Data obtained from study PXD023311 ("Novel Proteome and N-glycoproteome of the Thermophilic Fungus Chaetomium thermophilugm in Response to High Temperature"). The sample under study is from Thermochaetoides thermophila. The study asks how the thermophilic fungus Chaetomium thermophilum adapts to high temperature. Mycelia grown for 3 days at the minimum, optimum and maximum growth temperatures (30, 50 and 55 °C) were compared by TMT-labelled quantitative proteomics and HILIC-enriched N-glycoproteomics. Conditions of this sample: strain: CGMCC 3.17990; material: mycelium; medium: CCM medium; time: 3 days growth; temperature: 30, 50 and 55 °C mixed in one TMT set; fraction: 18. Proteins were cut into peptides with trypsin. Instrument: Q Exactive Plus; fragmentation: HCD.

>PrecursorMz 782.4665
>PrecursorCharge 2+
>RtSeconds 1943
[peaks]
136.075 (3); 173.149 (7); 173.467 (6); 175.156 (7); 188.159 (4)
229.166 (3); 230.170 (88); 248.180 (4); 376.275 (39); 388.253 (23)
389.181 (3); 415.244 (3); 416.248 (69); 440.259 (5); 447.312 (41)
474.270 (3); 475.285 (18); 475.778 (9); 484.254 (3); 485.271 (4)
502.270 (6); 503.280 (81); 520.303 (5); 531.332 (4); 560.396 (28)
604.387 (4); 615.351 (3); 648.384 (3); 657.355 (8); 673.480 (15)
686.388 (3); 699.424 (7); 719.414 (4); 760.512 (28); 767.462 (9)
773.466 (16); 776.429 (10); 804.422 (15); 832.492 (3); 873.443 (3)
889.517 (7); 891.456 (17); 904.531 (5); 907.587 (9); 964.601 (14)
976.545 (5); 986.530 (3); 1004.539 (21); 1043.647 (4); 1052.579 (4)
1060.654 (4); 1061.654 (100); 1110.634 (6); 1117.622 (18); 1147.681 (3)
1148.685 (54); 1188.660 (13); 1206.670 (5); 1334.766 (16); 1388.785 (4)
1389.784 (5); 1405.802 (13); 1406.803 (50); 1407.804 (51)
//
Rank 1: (tmt)-WSPGFSLLAK(tmt) (0.99)
Modified residues: a TMT 6/10/11-plex tag on the N-terminus and a TMT 6/10/11-plex tag on K10
Elemental formula: C70[13C]8H120N14[15N]2O17
Monoisotopic mass: 1562.9226 Da
Share of listed intensity explained: 73%
Backbone bonds with an ion: 9 of 9
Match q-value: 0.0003
Protein: Cytochrome b-c1 complex subunit 2, mitochondrial (CTHT_0007240, G0RYM7)
Measured neutral mass: 1562.918 Da
Order not shown by the fragments: none
Annotated peaks: 230.170: intact tag | 376.275: y1 | 388.253: a1 | 389.181: internal SPGF | 416.248: b1 | 447.312: y2 | 475.285: a2 | 485.271: b2-H2O | 503.280: b2 | 531.332: y8^2 | 560.396: y3 | 615.351: internal PGFSLL | 657.355: b4 | 673.480: y4 | 760.512: y5 | 773.466: precursor-H2O^2 | 776.429: a5 | 804.422: b5 | 873.443: b6-H2O | 891.456: b6 | 907.587: y6 | 964.601: y7 | 976.545: a7 | 986.530: b7-H2O | 1004.539: b7 | 1043.647: y8-H2O | 1061.654: y8 | 1117.622: b8 | 1148.685: y9 | 1188.660: b9